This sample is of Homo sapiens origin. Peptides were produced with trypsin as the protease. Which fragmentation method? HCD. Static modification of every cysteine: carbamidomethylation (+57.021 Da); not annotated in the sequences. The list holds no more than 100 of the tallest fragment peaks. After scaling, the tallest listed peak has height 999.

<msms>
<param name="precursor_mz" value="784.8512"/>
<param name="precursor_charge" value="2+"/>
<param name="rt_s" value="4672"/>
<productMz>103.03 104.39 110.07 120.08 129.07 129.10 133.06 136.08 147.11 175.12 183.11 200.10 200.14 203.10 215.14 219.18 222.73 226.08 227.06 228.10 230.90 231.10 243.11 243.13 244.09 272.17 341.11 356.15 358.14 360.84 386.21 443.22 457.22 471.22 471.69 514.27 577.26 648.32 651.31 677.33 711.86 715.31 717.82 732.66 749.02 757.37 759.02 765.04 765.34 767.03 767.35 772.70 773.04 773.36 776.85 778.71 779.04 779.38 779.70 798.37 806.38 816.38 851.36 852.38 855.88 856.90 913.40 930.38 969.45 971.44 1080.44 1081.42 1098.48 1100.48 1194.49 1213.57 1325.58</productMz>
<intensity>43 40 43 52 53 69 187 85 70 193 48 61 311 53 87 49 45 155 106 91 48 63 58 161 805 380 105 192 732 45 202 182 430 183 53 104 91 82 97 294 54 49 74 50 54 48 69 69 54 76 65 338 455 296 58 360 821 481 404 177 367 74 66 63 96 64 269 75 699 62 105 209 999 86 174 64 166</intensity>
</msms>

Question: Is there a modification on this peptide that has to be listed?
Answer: No modification to report.

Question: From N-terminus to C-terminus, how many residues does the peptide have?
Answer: A total of 12 residues.

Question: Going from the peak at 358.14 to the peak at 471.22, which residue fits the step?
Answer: That is a gap of 113.08, so it matches leucine or isoleucine (L/I) (residue mass 113.08).

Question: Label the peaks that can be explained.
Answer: 136.08 Imm-Y | 175.12 y1 | 226.08 b2-H2O | 227.06 b2-NH3 | 244.09 b2 | 272.17 y2 | 341.11 b3-NH3 | 358.14 b3 | 386.21 y3 | 443.22 a4 | 471.22 b4 | 514.27 y4 | 677.33 y5 | 806.38 y6 | 969.45 y7 | 1098.48 y8

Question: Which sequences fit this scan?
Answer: {"DQNIEYEYQNPR": "confident, 99%"}

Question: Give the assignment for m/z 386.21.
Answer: The peak at m/z 386.21 belongs to y3, i.e. the last 3 residues (NPR), charge 1+.

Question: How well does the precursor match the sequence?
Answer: Referenced to the computed m/z of 784.8524, the error is -1.6 ppm.

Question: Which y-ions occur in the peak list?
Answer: y1, y2, y3, y4, y5, y6, y7 and y8.